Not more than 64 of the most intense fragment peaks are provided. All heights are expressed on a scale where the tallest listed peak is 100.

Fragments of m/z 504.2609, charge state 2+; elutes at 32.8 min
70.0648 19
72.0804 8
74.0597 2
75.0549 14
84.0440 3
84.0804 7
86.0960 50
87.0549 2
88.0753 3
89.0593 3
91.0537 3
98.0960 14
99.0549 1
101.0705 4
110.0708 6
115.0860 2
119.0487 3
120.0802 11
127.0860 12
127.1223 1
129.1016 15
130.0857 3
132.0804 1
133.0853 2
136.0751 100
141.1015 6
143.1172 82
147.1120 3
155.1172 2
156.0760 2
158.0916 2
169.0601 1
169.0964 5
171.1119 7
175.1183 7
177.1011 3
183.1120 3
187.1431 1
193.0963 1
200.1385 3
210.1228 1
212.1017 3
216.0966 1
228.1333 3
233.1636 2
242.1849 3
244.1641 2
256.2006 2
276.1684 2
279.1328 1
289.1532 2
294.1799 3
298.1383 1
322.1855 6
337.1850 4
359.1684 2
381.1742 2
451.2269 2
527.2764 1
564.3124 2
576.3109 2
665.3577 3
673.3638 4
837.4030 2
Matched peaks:
mz,ion
175.12,y1 +R
322.19,y2 +F
451.23,y3 +E
564.31,y4 +I
665.36,y5 +T
837.40,y7 +GD
171.11,b1 +[Carbamidomethyl]-I
228.13,b2 +G
158.09,y1-NH3
210.12,b2-H2O
143.12,a1
200.14,a2
74.06,Imm-T
84.04,Imm-E-H2O
86.10,Imm-L/I
120.08,Imm-F
Proposed peptide: [Carbamidomethyl]-IGDTIEFR - 0.75
Observed mass: 1006.507 Da

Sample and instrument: Digest: trypsin. Fragmentation by HCD.